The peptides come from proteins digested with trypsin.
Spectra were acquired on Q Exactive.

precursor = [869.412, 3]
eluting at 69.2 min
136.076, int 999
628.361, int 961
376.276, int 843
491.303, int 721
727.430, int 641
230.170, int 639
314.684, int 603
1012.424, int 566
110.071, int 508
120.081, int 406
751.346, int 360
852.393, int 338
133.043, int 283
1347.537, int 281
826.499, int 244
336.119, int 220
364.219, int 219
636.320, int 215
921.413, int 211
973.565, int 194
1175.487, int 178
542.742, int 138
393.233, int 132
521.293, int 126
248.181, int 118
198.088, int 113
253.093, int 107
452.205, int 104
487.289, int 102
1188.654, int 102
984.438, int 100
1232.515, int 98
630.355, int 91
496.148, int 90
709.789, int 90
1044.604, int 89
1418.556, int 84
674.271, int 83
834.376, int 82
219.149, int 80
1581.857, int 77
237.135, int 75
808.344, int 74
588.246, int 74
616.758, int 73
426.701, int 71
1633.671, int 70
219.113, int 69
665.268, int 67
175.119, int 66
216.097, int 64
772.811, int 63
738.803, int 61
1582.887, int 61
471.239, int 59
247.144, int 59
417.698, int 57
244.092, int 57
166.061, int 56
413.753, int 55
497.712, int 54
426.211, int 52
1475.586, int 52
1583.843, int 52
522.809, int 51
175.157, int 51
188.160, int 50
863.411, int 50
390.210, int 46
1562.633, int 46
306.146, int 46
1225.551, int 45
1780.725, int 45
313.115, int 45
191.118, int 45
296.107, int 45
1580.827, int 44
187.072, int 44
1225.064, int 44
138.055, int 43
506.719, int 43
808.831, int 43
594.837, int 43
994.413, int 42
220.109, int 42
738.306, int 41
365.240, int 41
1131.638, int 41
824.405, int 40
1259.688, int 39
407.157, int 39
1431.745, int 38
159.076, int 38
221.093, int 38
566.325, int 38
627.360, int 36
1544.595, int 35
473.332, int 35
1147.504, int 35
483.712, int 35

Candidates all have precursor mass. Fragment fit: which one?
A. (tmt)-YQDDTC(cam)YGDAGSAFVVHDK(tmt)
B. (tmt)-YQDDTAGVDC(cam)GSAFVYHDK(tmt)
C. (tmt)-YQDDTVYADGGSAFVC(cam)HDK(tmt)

(tmt)-YQDDTC(cam)YGDAGSAFVVHDK(tmt), candidate A. Matched b and y ions stand at 32 for A, 9 for B and 9 for C.

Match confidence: almost certain
What each peak is: 376.276 = y1; 491.303 = y2; 628.361 = y3; 314.684 = y3++; 727.430 = y4; 364.219 = y4++; 826.499 = y5; 413.753 = y5++; 973.565 = y6; 487.289 = y6++; 1044.604 = y7; 522.809 = y7++; 1131.638 = y8; 566.325 = y8++; 1188.654 = y9; 594.837 = y9++; 1259.688 = y10; 630.355 = y10++; 1431.745 = y12; 393.233 = b1; 521.293 = b2; 636.320 = b3; 751.346 = b4; 852.393 = b5; 1012.424 = b6; 1175.487 = b7; 1232.515 = b8; 1347.537 = b9; 1475.586 = b11; 1562.633 = b12; 1633.671 = b13; 1780.725 = b14; 834.376 = b5-H2O; 994.413 = b6-H2O; 365.240 = a1; 824.405 = a5; 863.411 = prec-H2O+++; 159.076 = internal-SA; 187.072 = internal-DA; 191.118 = internal-AF-CO; 198.088 = internal-AGS-H2O; 216.097 = internal-AGS; 219.113 = internal-AF; 219.149 = internal-FV-CO; 221.093 = internal-YG; 237.135 = internal-VH; 244.092 = internal-QD; 247.144 = internal-FV; 253.093 = internal-HD; 306.146 = internal-SAF; 336.119 = internal-YGD; 407.157 = internal-YGDA; 496.148 = internal-C(cam)YGD; 110.071 = immonium H; 120.081 = immonium F; 133.043 = immonium C(cam); 136.076 = immonium Y; 230.170 = whole tag